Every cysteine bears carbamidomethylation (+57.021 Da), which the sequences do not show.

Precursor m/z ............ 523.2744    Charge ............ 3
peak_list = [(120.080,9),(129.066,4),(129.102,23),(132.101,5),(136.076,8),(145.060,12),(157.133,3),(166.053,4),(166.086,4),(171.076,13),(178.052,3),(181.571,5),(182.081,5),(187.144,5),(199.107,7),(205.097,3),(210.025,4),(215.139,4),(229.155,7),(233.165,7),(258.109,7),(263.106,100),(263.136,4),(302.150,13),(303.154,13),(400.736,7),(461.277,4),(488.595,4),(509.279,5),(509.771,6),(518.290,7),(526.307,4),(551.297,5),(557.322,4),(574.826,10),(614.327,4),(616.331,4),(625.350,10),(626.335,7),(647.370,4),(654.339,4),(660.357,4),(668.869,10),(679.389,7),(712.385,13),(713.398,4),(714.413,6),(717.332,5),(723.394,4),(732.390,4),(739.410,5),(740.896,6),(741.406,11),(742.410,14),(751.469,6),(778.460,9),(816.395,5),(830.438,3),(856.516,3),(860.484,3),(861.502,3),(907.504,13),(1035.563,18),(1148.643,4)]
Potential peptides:
1) SGSSTIQEVKRNVY, probability 0.99
Mods: none; Calculated mass: 1566.8002 Da; Precursor mass error: +0.8 ppm; Bond coverage: 11 of 13; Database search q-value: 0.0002; From protein: FAS-associated factor 1 (FAF1, Q9UNN5); Species: Homo sapiens; Precursor neutral mass: 1566.801 Da
Peaks accounted for:
- y8, 1035.563
- y7, 907.504
- y12++, 712.385
- b2, 145.060
- y11++, 668.869
- y10++, 625.350
- y9++, 574.826
- y6, 778.460
- imm(Y), 136.076
- y8++, 518.290
- y5, 679.389
- y8-NH3++, 509.771
- y13++, 740.896
- y4, 551.297
- y1, 182.081
- y8-H2O++, 509.279
- y11-NH3++, 660.357
- y9, 1148.643
- y13-NH3++, 732.390

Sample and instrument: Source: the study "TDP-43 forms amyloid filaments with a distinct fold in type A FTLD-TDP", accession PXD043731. The biological material was derived from Homo sapiens. Digest: chymotrypsin. Fragmentation was carried out by HCD, with Orbitrap Eclipse as the instrument.